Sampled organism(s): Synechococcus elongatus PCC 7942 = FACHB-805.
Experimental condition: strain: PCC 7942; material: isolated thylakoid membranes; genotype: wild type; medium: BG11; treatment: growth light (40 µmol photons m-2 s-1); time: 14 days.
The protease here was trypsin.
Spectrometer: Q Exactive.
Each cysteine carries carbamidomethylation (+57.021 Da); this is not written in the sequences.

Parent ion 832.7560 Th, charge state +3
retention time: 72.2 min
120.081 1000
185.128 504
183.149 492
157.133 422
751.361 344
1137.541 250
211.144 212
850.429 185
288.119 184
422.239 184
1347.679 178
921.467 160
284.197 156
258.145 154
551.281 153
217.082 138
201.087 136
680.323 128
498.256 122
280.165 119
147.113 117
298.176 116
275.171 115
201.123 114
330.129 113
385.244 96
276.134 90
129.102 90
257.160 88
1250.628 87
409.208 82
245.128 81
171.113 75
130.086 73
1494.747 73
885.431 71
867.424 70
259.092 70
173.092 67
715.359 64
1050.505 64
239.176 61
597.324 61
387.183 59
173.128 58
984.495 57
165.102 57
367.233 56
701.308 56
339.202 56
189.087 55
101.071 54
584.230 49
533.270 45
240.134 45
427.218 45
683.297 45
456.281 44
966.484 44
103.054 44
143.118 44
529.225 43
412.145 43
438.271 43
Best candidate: ALVTADGSSTVFPISEAVAEEFQK
Probability: 99%
Modified residues: none | Calculated mass: 2495.2431 Da | Share of listed intensity explained: 91% | Bonds covered: 18 of 23 | Source protein: Protein SphX (sphX, P39665) | Taxon: Synechococcus elongatus | Precursor neutral mass: 2495.246 Da | Residues the ladder does not order: A1-L2, D6-S8, S9-V11
Fragment ions:
- imm. F, 120.081
- b2, 185.128
- int. PI-CO, 183.149
- a2, 157.133
- y6, 751.361
- y10, 1137.541
- int. PI, 211.144
- y7, 850.429
- int. TAD, 288.119
- y3, 422.239
- y12, 1347.679
- y8, 921.467
- b3, 284.197
- y2-NH3, 258.145
- y4, 551.281
- int. SE, 217.082
- int. EA, 201.087
- y5, 680.323
- int. PISEA, 498.256
- int. PIS-H2O, 280.165
- y1, 147.113
- int. PIS, 298.176
- y2, 275.171
- int. VT, 201.123
- int. AEE, 330.129
- b4, 385.244
- int. FQ, 276.134
- y1-H2O, 129.102
- y2-H2O, 257.160
- y11, 1250.628
- int. FP, 245.128
- int. AV, 171.113
- y1-NH3, 130.086
- y13, 1494.747
- b10-H2O, 885.431
- int. EE, 259.092
- int. TA, 173.092
- b8, 715.359
- y9, 1050.505
- int. PISEAV, 597.324
- int. VT-CO, 173.128
- b11-H2O, 984.495
- b4-H2O, 367.233
- int. ST, 189.087
- imm. Q, 101.071
- y4-H2O, 533.270
- int. PISE, 427.218
- b5, 456.281
- int. AV-CO, 143.118
- b5-H2O, 438.271